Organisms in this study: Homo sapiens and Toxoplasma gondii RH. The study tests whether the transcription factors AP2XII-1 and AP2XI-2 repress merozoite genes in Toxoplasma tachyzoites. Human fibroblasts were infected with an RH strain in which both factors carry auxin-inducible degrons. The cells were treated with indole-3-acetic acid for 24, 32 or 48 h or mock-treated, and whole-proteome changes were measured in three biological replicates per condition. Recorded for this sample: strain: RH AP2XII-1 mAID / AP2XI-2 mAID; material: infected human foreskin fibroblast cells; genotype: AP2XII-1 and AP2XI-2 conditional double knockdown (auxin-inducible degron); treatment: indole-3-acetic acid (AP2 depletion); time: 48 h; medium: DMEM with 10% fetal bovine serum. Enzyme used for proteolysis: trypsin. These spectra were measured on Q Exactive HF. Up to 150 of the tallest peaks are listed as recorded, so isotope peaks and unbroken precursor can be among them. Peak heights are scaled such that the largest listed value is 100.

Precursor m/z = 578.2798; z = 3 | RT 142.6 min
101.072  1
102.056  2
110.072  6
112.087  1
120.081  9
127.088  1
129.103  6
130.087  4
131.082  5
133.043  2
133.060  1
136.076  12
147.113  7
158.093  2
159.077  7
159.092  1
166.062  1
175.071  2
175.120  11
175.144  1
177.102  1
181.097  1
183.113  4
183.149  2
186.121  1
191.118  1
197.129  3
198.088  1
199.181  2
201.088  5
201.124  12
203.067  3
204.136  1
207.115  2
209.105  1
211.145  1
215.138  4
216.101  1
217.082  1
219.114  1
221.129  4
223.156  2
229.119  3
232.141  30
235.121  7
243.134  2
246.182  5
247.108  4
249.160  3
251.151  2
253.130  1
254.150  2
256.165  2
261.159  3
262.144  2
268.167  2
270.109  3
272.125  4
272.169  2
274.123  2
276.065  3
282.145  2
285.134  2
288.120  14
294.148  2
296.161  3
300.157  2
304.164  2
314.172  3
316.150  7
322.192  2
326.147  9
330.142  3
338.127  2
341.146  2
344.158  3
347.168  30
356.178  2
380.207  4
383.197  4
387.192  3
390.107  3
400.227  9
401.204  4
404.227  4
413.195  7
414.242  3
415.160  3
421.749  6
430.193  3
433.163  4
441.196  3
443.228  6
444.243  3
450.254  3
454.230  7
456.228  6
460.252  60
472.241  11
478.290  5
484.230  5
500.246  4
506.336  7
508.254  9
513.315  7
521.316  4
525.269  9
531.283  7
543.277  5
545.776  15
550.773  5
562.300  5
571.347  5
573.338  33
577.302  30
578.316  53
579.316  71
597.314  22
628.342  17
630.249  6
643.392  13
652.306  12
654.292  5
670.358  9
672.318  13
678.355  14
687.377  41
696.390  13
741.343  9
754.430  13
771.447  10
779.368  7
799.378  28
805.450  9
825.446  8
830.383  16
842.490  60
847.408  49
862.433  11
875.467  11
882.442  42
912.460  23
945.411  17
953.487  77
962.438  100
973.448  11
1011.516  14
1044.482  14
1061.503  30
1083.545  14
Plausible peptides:
1. SAELAAEVDC[Carbamidomethyl]NLLDGR | 99%
Mods: carbamidomethylation on C10
Chemical formula: C70H117N21O28S
Error: +4.5 ppm
Backbone bonds with an ion: 14 of 15
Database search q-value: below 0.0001
Protein: Eukaryotic porin protein (BN1205_049600, B9Q0Q9)
Position in protein: 205-220
Species: Toxoplasma gondii
Observed mass: 1731.818 Da
Matched peaks: 102.056 imm(E) | 112.087 imm(R-NH3) | 131.082 a(2) | 133.043 imm(C(cam)) | 158.093 y(1)-NH3 | 159.077 b(2) | 175.120 y(1) | 201.088 AE internal | 201.124 EV-CO internal | 215.138 EL-CO internal | 229.119 EV internal | 232.141 y(2) | 243.134 EL internal | 256.165 LAA internal | 270.109 b(3)-H2O | 272.125 AAE internal | 276.065 DC[Carbamidomethyl] internal | 282.145 AEV-H2O internal | 288.120 b(3) | 296.161 AEL-H2O internal | 300.157 AEV internal | 314.172 AEL internal | 330.142 y(3)-NH3 | 347.168 y(3) | 383.197 b(4)-H2O | 390.107 DC[Carbamidomethyl]N internal | 401.204 b(4) | 443.228 y(4)-NH3 | 444.243 a(5) | 454.230 b(5)-H2O | 460.252 y(4) | 472.241 b(5) | 525.269 b(6)-H2O | 543.277 b(6) | 573.338 y(5) | 670.358 y(6)-NH3 | 672.318 b(7) | 687.377 y(6) | 779.368 y(14)-NH3^2 | 830.383 y(7)-NH3 | 847.408 y(7) | 945.411 y(8)-NH3 | 962.438 y(8) | 1044.482 y(9)-NH3 | 1061.503 y(9)